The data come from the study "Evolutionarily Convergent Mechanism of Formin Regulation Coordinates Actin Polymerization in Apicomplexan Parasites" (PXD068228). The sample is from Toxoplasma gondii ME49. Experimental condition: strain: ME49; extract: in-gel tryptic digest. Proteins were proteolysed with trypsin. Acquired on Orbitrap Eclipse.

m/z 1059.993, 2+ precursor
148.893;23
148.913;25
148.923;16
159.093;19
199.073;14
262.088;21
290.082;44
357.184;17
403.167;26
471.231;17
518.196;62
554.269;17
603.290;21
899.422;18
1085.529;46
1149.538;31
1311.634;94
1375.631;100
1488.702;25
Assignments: y9 at 1149.538; y11 +PE at 1375.631; y12 +L at 1488.702; b2 +C(+57.02)E at 290.082; b3 +L at 403.167; b4 +D at 518.196; y9-CH4SO at 1085.529; y11-CH4SO at 1311.634; a2 at 262.088; imm W at 159.093
Assignment: C(+57.02)ELDLLPEPTM(+15.99)DLNEWK
Chance of being right: 90%
Formula: C92H143N21O32S2 | Backbone bonds with an ion: 6 of 16 | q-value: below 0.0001 | From protein: Elongation factor 1-gamma, putative (TGME49_300140, A0A125YG45) | Species: Toxoplasma gondii